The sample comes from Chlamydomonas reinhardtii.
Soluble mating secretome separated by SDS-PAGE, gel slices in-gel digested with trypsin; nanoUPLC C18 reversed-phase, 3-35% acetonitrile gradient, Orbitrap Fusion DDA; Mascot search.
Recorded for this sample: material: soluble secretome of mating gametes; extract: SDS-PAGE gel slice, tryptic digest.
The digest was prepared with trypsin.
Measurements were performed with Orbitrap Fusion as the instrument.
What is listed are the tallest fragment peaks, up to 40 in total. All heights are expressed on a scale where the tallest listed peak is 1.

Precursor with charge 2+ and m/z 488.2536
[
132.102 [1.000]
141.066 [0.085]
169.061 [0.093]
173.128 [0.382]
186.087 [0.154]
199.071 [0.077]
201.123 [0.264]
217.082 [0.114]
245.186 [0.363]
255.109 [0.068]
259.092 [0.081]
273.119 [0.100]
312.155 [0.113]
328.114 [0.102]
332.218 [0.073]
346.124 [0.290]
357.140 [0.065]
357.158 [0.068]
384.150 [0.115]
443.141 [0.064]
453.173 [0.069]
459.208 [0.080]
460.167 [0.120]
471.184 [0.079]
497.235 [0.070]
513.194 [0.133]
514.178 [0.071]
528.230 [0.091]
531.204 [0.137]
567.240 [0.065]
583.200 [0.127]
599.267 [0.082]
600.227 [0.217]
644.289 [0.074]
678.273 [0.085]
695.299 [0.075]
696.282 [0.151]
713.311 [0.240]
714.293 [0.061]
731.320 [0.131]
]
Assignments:
y1 132.102
y2 245.186
y3 332.218
b2 186.087
b3 273.119
b5 531.204
b6 644.289
b7 731.320
b2-NH3 169.061
b3-H2O 255.109
b4-H2O 384.150
b5-H2O 513.194
b5-NH3 514.178
b7-H2O 713.311
b7-NH3 714.293
LS-CO internal 173.128
SE-H2O internal 199.071
LS internal 201.123
SE internal 217.082
EE internal 259.092
SEE-H2O internal 328.114
SEE internal 346.124
SEEL internal 459.208
NSEE internal 460.167
First choice: ANSEELSLI
Probability correct: 99%
Formula: C41H70N10O17 | Theoretical neutral mass: 974.4920 Da | Matched intensity: 74% | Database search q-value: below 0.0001 | Organism: Chlamydomonas reinhardtii | Order not fixed by the main ion series: A1-N2